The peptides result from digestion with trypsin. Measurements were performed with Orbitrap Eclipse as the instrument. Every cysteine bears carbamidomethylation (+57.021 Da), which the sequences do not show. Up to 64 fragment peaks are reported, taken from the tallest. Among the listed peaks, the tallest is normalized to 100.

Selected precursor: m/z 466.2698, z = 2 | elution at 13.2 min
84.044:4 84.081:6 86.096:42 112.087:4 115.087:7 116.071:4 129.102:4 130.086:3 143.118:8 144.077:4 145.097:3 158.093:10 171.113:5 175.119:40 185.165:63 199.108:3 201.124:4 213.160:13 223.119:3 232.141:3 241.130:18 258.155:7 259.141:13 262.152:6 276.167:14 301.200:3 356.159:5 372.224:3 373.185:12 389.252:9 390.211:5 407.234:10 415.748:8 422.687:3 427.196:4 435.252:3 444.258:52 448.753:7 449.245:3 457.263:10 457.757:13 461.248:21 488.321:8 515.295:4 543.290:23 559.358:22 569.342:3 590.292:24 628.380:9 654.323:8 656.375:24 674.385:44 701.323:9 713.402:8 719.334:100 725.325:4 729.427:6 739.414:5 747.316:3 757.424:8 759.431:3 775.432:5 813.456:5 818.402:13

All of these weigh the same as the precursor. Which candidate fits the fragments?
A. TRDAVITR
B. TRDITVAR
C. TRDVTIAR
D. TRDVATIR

Result: A, TRDAVITR. The counts of b and y ions that match are 12 for A, 7 for B, 7 for C and 9 for D.

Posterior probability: 99%
Peaks accounted for: y1 +R = 175.119, y2 +T = 276.167, y3 +I = 389.252, y4 +V = 488.321, y5 +A = 559.358, y6 +D = 674.385, y7^2 +R = 415.748, b2 +TR = 258.155, b3 +D = 373.185, b5 +AV = 543.290, b6 +I = 656.375, b7 +T = 757.424, y1-17 = 158.093, y2-17 = 259.141, y3-17 = 372.224, y7-17 = 813.456, y7-17^2 = 407.234, b2-17 = 241.130, b3-17 = 356.159, b4-17 = 427.196, b7-18 = 739.414, a5 = 515.295, a6 = 628.380, a7 = 729.427, parent-18^2 = 457.263, parent-17^2 = 457.757, internal AV-28 = 143.118, internal AV = 171.113, imm L/I = 86.096, imm R-17 = 112.087
Probably mixed in: LVEEAQSR (2+, m/z 466.25): b2 = 213.160, y2 = 262.152, y3 = 390.211, y4 = 461.248, y5 = 590.292, y6 = 719.334, y7 = 818.402